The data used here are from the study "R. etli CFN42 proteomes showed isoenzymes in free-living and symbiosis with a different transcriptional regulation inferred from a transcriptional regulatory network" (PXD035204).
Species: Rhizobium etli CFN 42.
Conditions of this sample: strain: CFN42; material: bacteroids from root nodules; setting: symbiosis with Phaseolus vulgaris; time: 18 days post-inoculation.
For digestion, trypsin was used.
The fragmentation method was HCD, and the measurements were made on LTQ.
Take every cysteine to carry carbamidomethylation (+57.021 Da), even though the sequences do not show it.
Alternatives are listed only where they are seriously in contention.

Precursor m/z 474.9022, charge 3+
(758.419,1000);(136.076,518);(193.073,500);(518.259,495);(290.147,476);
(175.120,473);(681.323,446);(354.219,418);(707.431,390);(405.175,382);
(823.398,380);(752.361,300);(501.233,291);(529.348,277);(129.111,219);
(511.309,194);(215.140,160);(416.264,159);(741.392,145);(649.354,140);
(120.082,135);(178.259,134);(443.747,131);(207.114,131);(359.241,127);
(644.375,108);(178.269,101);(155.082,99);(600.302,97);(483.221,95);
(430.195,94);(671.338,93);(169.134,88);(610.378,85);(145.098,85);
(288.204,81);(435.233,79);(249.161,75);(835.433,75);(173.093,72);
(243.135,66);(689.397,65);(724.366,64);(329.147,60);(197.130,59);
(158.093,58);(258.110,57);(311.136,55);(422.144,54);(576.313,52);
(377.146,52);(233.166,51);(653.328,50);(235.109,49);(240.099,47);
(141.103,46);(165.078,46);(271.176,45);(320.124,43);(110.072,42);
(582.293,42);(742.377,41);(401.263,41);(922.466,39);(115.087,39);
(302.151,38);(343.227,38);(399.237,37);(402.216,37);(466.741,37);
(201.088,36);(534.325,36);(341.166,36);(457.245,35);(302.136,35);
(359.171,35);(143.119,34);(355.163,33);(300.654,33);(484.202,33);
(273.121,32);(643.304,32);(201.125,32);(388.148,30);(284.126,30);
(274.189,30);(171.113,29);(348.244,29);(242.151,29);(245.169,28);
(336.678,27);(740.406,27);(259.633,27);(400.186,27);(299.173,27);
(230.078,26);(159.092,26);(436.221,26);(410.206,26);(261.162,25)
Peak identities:
136.076,Y immonium
143.119,internal AV-CO
145.098,a2
155.082,b2-H2O
158.093,y1-NH3
171.113,internal AV
173.093,b2
175.120,y1
201.088,internal AE
207.114,internal AY-CO
235.109,internal AY
240.099,internal EQ-H2O
242.151,internal AVA
258.110,internal EQ
259.633,y4++
273.121,y2-NH3
284.126,b3-H2O
290.147,y2
299.173,internal QAV
302.136,b3
311.136,internal AEQ-H2O
329.147,internal AEQ
341.166,y5++
388.148,y3-NH3
400.186,internal AEQA
405.175,y3
430.195,b4
483.221,b5-H2O
484.202,b5-NH3
501.233,b5
518.259,y4
582.293,b6-H2O
600.302,b6
653.328,b7-H2O
671.338,b7
681.323,y5
724.366,b8-H2O
742.377,b8
752.361,y6
823.398,y7
922.466,y8
Proposed peptides:
1. TAEQAVAAYLDDR (99%)
Modified residues: none | Molecular formula: C60H95N17O23 | Explained intensity: 47% | Residues the ladder does not order: T1-A2